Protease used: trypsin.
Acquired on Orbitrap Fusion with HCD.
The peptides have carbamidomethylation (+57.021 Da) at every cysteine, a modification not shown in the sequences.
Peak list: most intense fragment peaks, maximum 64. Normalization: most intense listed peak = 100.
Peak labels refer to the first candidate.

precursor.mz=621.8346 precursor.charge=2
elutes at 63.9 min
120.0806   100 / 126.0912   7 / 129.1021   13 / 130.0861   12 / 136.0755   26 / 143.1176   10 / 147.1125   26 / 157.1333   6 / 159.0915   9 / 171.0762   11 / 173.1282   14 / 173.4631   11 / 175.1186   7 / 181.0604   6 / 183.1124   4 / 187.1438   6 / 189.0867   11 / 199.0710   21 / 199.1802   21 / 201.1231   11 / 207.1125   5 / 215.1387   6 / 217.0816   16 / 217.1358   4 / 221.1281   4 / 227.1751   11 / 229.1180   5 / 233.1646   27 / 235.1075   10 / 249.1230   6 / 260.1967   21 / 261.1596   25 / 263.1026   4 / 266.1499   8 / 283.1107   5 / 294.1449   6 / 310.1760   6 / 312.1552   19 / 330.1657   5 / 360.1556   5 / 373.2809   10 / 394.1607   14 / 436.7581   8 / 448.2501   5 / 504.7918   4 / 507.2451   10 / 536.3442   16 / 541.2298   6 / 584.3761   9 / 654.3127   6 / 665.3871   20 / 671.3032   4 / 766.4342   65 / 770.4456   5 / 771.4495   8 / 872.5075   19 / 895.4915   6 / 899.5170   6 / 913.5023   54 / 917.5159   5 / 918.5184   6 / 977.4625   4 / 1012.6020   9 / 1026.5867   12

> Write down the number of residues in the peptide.
The peptide has 10 residues.

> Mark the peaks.
y1 (147.1125), y2 (260.1967), y3 (373.2809), y4 (536.3442), y5 (665.3871), y6 (766.4342), y7 (913.5023), y8 (1026.5867), b2 (217.0816), b3 (330.1657), y1-H2O (129.1021), y1-NH3 (130.0861), y7-H2O (895.4915), y7-H2O 2+ (448.2501), y8-H2O 2+ (504.7918), b2-H2O (199.0710), b3-H2O (312.1552), a2 (189.0867), int(SL-CO) (173.1282), int(SL-H2O) (183.1124), int(II-CO) (199.1802), int(SL) (201.1231), int(FT-CO) (221.1281), int(II) (227.1751), int(LF-CO) (233.1646), int(FT) (249.1230), int(LF) (261.1596), int(TEY) (394.1607), int(TEYI) (507.2451), int(FTEY) (541.2298), Imm-F (120.0806), Imm-Y (136.0755)

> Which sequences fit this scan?
1) ESLFTEYIIK: 0.99

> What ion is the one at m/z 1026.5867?
m/z 1026.5867 is y8: the last 8 residues (LFTEYIIK), charge 1+.

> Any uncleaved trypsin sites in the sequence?
Missed cleavages: none.